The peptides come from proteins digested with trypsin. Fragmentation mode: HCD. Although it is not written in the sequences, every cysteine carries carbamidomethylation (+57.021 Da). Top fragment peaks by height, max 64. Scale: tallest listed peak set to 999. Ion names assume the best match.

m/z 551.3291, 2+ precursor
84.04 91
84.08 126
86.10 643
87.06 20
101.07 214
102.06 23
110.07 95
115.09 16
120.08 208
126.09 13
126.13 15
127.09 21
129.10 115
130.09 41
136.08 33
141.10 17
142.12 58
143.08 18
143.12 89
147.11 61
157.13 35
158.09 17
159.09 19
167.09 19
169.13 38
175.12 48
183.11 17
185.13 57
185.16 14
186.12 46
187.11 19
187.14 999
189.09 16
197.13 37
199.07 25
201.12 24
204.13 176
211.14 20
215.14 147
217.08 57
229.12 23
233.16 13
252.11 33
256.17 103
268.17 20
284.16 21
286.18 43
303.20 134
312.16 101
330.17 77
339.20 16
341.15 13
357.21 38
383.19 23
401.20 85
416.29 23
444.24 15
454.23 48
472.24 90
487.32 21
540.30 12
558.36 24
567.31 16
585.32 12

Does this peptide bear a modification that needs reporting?
Modifications to report: none.

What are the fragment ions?
m/z 147.11: y1
m/z 204.13: y2
m/z 303.20: y3
m/z 416.29: y4
m/z 487.32: y5
m/z 558.36: y6
m/z 215.14: b2
m/z 330.17: b3
m/z 129.10: y1-H2O
m/z 130.09: y1-NH3
m/z 186.12: y2-H2O
m/z 187.11: y2-NH3
m/z 286.18: y3-NH3
m/z 197.13: b2-H2O
m/z 312.16: b3-H2O
m/z 187.14: a2
m/z 115.09: int(AA-CO)
m/z 143.08: int(AA)
m/z 157.13: int(LA-CO)
m/z 185.13: int(LA)
m/z 189.09: int(DT-CO)
m/z 199.07: int(DT-H2O)
m/z 201.12: int(LD-CO)
m/z 217.08: int(DT)
m/z 229.12: int(LD)
m/z 256.17: int(LAA)
m/z 357.21: int(TLAA)
m/z 401.20: int(DTLA)
m/z 84.08: imm K-NH3
m/z 86.10: imm L/I

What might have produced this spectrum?
TLDTLAAIVGK (very high, 99%)